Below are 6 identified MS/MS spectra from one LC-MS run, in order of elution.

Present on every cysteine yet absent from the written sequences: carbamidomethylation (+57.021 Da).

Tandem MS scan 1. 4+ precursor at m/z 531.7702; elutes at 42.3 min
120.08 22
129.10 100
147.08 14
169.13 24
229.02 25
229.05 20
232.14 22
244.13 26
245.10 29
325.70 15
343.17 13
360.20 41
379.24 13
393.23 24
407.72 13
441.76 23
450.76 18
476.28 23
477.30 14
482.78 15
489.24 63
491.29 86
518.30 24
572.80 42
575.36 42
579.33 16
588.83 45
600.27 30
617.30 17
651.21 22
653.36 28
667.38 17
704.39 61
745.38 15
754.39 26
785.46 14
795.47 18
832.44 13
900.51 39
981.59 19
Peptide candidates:
  KAHEWARAIIESDQEQGR [0.90]
Modified residues: none
Calculated monoisotopic mass: 2123.0508 Da
Bond coverage: 6 of 17
Protein: Secernin-1 (SCRN1, Q12765)
Protein's organism: Homo sapiens
Annotated peaks:
120.08 22 none
129.10 100 none
147.08 14 none
169.13 24 none
229.02 25 none
229.05 20 none
232.14 22 y2
244.13 26 none
245.10 29 none
325.70 15 none
343.17 13 y3-17
360.20 41 y3
379.24 13 none
393.23 24 none
407.72 13 none
441.76 23 none
450.76 18 none
476.28 23 none
477.30 14 none
482.78 15 none
489.24 63 y4
491.29 86 none
518.30 24 none
572.80 42 none
575.36 42 none
579.33 16 none
588.83 45 b10(2+)
600.27 30 y5-17
617.30 17 y5
651.21 22 none
653.36 28 b11(2+)
667.38 17 none
704.39 61 none
745.38 15 b13-18(2+)
754.39 26 b13(2+)
785.46 14 none
795.47 18 none
832.44 13 none
900.51 39 none
981.59 19 none

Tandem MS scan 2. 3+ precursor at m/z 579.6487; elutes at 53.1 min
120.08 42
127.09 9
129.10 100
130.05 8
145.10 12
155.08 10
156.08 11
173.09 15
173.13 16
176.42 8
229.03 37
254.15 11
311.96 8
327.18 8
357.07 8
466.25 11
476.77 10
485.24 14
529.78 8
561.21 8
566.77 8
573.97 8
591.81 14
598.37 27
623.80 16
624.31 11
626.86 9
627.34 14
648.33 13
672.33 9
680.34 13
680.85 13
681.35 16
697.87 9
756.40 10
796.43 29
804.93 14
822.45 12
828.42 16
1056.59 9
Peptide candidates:
  KPDGSPVFIAFRSSTK [0.90]
Modified residues: none
Calculated monoisotopic mass: 1735.9257 Da
Bond coverage: 7 of 15
Protein: CD166 antigen (ALCAM, Q13740)
Protein's organism: Homo sapiens
Annotated peaks:
120.08 42 imm F
127.09 9 none
129.10 100 y1-18
130.05 8 none
145.10 12 none
155.08 10 none
156.08 11 none
173.09 15 none
173.13 16 none
176.42 8 none
229.03 37 none
254.15 11 none
311.96 8 none
327.18 8 none
357.07 8 none
466.25 11 y13(3+)
476.77 10 none
485.24 14 b5
529.78 8 none
561.21 8 none
566.77 8 none
573.97 8 p-17(3+)
591.81 14 none
598.37 27 none
623.80 16 none
624.31 11 none
626.86 9 y11(2+)
627.34 14 none
648.33 13 none
672.33 9 none
680.34 13 none
680.85 13 none
681.35 16 b7
697.87 9 none
756.40 10 y14(2+)
796.43 29 y7
804.93 14 y15(2+)
822.45 12 none
828.42 16 b8
1056.59 9 y9

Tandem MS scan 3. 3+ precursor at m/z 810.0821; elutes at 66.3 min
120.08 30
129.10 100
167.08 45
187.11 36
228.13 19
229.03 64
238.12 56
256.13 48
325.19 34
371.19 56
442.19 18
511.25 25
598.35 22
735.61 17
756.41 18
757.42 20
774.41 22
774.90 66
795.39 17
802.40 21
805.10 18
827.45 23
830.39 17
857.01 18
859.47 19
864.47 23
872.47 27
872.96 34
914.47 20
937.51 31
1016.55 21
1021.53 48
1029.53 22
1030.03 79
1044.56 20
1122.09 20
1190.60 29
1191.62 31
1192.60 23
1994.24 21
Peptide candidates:
  KGLGEISAASEFKTQPVQGEPSAP [0.90]
Modified residues: none
Calculated monoisotopic mass: 2427.2282 Da
Bond coverage: 8 of 23
Protein: Neural cell adhesion molecule 1 (NCAM1, P13591)
Protein's organism: Homo sapiens
Annotated peaks:
120.08 30 imm F
129.10 100 none
167.08 45 none
187.11 36 y2
228.13 19 internal GLG
229.03 64 none
238.12 56 none
256.13 48 y3-18
325.19 34 internal QPV
371.19 56 y4
442.19 18 none
511.25 25 internal PVQGE
598.35 22 b6
735.61 17 none
756.41 18 b8
757.42 20 none
774.41 22 b15(2+)
774.90 66 none
795.39 17 none
802.40 21 none
805.10 18 none
827.45 23 b9
830.39 17 none
857.01 18 none
859.47 19 none
864.47 23 none
872.47 27 b17(2+)
872.96 34 b17(2+) 13C
914.47 20 none
937.51 31 none
1016.55 21 none
1021.53 48 none
1029.53 22 b20(2+)
1030.03 79 none
1044.56 20 none
1122.09 20 none
1190.60 29 b12
1191.62 31 none
1192.60 23 none
1994.24 21 none

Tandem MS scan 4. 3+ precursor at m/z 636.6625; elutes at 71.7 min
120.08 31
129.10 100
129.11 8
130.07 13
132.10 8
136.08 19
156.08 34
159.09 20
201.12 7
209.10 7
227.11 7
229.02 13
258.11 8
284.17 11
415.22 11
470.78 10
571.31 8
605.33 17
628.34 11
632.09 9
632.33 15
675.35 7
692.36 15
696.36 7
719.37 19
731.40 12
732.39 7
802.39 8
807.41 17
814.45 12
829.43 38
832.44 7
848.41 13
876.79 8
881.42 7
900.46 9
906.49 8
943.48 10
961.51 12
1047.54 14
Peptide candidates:
  KGADFLVTEVENGGSLGSK [0.90]
Modified residues: none
Calculated monoisotopic mass: 1906.9636 Da
Bond coverage: 8 of 18
Protein: Pyruvate kinase PKM (PKM, P14618)
Protein's organism: Homo sapiens
Annotated peaks:
120.08 31 b3-18(2+)
129.10 100 y1-18
129.11 8 none
130.07 13 none
132.10 8 none
136.08 19 none
156.08 34 none
159.09 20 none
201.12 7 none
209.10 7 none
227.11 7 none
229.02 13 none
258.11 8 none
284.17 11 none
415.22 11 none
470.78 10 none
571.31 8 none
605.33 17 y7
628.34 11 none
632.09 9 none
632.33 15 b6
675.35 7 none
692.36 15 none
696.36 7 none
719.37 19 y8
731.40 12 b7
732.39 7 none
802.39 8 none
807.41 17 none
814.45 12 b8-18
829.43 38 none
832.44 7 b8
848.41 13 y9
876.79 8 none
881.42 7 b18(2+)
900.46 9 none
906.49 8 none
943.48 10 b9-18
961.51 12 b9
1047.54 14 none

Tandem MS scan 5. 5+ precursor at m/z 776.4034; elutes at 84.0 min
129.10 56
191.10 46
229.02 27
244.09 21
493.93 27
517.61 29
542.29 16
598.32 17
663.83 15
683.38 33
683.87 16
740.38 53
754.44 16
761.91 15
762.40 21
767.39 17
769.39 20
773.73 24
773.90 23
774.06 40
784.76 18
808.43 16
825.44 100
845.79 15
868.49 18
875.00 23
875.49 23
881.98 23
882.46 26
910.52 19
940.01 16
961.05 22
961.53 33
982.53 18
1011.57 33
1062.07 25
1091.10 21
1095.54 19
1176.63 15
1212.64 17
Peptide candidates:
  KLVQDVANNTNEEAGDGTTTATVLARSIAKEGFEKIS [0.90]
Modified residues: none
Calculated monoisotopic mass: 3876.9705 Da
Bond coverage: 12 of 36
Protein: 60 kDa heat shock protein, mitochondrial (HSPD1, P10809)
Protein's organism: Homo sapiens
Annotated peaks:
129.10 56 none
191.10 46 none
229.02 27 none
244.09 21 internal AGD
493.93 27 none
517.61 29 none
542.29 16 b10(2+)
598.32 17 none
663.83 15 b12(2+)
683.38 33 none
683.87 16 none
740.38 53 none
754.44 16 b7
761.91 15 none
762.40 21 none
767.39 17 none
769.39 20 none
773.73 24 none
773.90 23 none
774.06 40 none
784.76 18 y23(3+)
808.43 16 y24(3+)
825.44 100 none
845.79 15 none
868.49 18 b8
875.00 23 y16(2+)
875.49 23 none
881.98 23 none
882.46 26 none
910.52 19 y17(2+)
940.01 16 none
961.05 22 y18(2+)
961.53 33 none
982.53 18 b9
1011.57 33 y19(2+)
1062.07 25 y20(2+)
1091.10 21 none
1095.54 19 none
1176.63 15 y23(2+)
1212.64 17 none

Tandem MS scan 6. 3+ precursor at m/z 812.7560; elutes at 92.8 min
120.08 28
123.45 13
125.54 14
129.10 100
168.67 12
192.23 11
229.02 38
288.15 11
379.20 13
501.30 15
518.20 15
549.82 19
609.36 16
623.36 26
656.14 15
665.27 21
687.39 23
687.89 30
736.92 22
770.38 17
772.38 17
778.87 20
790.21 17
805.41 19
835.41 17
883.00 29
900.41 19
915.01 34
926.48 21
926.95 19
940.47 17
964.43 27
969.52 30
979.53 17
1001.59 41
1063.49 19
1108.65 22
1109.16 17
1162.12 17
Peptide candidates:
  KIQRFLSQPFQVAEVFTGHM[+15.9949]G [0.90]
Modified residues: oxidation on M20
Calculated monoisotopic mass: 2435.2420 Da
Bond coverage: 7 of 20
Protein: ATP synthase F(1) complex subunit beta, mitochondrial (ATP5F1B, P06576)
Protein's organism: Homo sapiens
Annotated peaks:
120.08 28 imm F
123.45 13 none
125.54 14 none
129.10 100 none
168.67 12 none
192.23 11 none
229.02 38 none
288.15 11 none
379.20 13 none
501.30 15 b8(2+)
518.20 15 y5
549.82 19 b9(2+)
609.36 16 none
623.36 26 b10(2+)
656.14 15 none
665.27 21 y6
687.39 23 b11(2+)
687.89 30 b11(2+) 13C
736.92 22 b12(2+)
770.38 17 none
772.38 17 none
778.87 20 none
790.21 17 none
805.41 19 none
835.41 17 none
883.00 29 none
900.41 19 none
915.01 34 none
926.48 21 none
926.95 19 none
940.47 17 none
964.43 27 y9
969.52 30 none
979.53 17 none
1001.59 41 b8
1063.49 19 y10
1108.65 22 none
1109.16 17 none
1162.12 17 none

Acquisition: Origin (species): Homo sapiens. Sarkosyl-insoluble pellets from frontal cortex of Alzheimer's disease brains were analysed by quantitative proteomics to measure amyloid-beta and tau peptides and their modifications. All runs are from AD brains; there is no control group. The sample: material: frontal cortex; clinical group: Alzheimer's disease. The digestion used Lys-N. Instrument = Orbitrap Eclipse; fragmentation = HCD.